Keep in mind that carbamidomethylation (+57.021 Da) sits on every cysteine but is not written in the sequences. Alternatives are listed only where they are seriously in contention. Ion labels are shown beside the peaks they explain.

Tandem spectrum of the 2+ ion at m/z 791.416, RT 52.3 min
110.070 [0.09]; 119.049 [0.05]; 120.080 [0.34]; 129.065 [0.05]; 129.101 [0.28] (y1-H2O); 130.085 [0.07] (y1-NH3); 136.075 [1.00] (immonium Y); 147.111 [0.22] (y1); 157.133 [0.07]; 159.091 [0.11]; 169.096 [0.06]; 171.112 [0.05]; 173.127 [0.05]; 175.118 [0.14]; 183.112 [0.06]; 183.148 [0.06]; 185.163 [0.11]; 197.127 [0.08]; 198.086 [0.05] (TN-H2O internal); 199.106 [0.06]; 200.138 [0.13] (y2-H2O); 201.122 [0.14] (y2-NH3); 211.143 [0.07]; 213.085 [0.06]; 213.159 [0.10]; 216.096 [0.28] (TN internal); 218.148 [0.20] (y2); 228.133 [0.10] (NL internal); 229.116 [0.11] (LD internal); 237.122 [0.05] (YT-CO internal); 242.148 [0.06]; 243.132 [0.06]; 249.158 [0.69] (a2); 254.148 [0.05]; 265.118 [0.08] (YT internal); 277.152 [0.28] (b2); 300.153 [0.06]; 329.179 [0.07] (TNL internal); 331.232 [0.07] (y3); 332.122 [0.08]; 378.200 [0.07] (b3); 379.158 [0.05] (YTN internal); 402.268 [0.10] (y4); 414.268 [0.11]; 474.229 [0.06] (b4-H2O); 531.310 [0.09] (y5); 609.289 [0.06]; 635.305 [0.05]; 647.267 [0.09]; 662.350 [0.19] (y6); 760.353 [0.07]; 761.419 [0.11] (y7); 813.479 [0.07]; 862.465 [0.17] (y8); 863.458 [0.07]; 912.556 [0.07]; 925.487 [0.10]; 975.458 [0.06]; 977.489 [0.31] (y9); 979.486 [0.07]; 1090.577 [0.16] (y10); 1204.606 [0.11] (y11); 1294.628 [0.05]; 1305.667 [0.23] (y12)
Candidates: {"LYTNLDTVMEAIAK": "almost certain"}
PTMs: none | Molecular formula: C70H116N16O23S | Backbone bonds with an ion: 12 of 13 | Measured neutral mass: 1580.817 Da

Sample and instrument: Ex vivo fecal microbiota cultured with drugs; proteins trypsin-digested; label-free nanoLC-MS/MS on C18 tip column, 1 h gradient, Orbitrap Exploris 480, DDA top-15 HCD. The sample: organism: human gut metagenome; material: feces (ex vivo cultured gut microbiota). The digesting enzyme was trypsin. Instrument and fragmentation method: Orbitrap Exploris 480, HCD.